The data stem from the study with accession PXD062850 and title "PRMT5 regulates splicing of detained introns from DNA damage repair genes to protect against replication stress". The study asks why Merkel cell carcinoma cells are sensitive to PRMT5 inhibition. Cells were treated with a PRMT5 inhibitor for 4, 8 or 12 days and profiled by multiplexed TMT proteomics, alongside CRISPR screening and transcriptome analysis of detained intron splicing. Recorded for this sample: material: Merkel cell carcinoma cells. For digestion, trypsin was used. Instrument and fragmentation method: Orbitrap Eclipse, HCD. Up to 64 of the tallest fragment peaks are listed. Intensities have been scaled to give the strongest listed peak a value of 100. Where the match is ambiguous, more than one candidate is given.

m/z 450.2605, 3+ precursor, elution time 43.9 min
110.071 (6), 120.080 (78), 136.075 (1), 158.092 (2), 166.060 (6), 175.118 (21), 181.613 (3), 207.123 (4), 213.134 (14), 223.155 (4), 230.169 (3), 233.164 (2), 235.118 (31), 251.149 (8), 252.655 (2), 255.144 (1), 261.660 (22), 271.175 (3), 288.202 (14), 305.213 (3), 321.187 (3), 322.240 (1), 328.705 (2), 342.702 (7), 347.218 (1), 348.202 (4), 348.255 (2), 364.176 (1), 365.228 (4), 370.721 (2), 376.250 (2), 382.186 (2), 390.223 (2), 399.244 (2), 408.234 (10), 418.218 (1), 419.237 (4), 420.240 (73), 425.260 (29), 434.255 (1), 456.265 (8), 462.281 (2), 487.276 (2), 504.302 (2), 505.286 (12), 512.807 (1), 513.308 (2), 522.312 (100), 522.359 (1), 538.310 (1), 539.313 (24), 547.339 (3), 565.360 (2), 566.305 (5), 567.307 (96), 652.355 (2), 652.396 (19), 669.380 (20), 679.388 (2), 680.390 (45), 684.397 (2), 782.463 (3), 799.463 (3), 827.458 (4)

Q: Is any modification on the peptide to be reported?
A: Yes; a TMTpro tag on the N-terminus.

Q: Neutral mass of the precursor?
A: Computed: 1347.760 Da. Method: (m/z − 1.00728) × 3.

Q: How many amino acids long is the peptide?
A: The peptide has 8 residues.

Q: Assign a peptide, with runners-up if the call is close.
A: (+304.21)-DFLFPHLR - 99%

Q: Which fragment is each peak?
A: 175.118 [y1 +R], 288.202 [y2 +L], 425.260 [y3 +H], 213.134 [y3++], 522.312 [y4 +P], 261.660 [y4++], 669.380 [y5 +F], 782.463 [y6 +L], 420.240 [b1 +(+304.21)-D], 567.307 [b2 +F], 680.390 [b3 +L], 827.458 [b4 +F], 158.092 [y1-NH3], 271.175 [y2-NH3], 408.234 [y3-NH3], 504.302 [y4-H2O], 505.286 [y4-NH3], 652.355 [y5-NH3], 539.313 [a2], 652.396 [a3], 799.463 [a4], 207.123 [int PH-CO], 223.155 [int HL-CO], 235.118 [int PH], 251.149 [int HL], 348.202 [int PHL], 382.186 [int FPH], 110.071 [H immonium], 120.080 [F immonium], 305.213 [whole tag]

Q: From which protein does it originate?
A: Rab3 GTPase-activating protein non-catalytic subunit (RAB3GAP2, Q9H2M9), residues 19 to 26.

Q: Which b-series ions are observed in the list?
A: b1, b2, b3 and b4.

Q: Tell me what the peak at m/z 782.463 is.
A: m/z 782.463, ion y6, the last 6 residues (LFPHLR), charge 1+.